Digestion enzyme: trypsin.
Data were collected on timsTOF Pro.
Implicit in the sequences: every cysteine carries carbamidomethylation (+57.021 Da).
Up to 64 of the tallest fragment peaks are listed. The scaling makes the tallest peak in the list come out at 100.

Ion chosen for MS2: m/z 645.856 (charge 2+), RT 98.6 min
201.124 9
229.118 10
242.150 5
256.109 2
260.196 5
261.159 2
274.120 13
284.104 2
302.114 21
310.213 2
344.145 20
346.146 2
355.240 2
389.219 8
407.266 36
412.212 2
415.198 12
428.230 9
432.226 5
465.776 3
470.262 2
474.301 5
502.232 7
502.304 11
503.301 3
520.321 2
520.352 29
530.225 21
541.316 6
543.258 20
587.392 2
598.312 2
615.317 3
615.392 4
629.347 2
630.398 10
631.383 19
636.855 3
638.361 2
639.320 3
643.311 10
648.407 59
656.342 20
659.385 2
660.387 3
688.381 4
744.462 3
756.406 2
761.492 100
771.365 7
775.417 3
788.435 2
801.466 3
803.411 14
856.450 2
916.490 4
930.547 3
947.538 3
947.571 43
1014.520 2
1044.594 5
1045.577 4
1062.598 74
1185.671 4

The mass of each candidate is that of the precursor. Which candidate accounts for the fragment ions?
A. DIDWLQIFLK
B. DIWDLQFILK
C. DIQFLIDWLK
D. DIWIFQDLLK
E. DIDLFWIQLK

A
Count of matched b and y ions: 12 for A, 10 for B, 3 for C, 5 for D and 5 for E.

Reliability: very strong, 99%
Interpreted peaks:
761.492,y6
1062.598,y8
648.407,y5
947.571,y7
407.266,y3
520.352,y4
530.225,b4
302.114,int. DW
543.258,int. DWLQ
344.145,b3
631.383,y5-NH3
274.120,int. DW-CO
415.198,int. IDW
502.304,int. LQIF
643.311,b5
229.118,b2
428.230,int. WLQ
201.124,a2
389.219,int. QIF
771.365,b6
502.232,a4
541.316,int. WLQI
260.196,y2
242.150,int. LQ
1044.594,y8-H2O
1045.577,y8-NH3
465.776,y7-NH3²⁺
615.317,a5
930.547,y7-NH3
636.855,p-H2O²⁺
744.462,y6-NH3
261.159,int. IF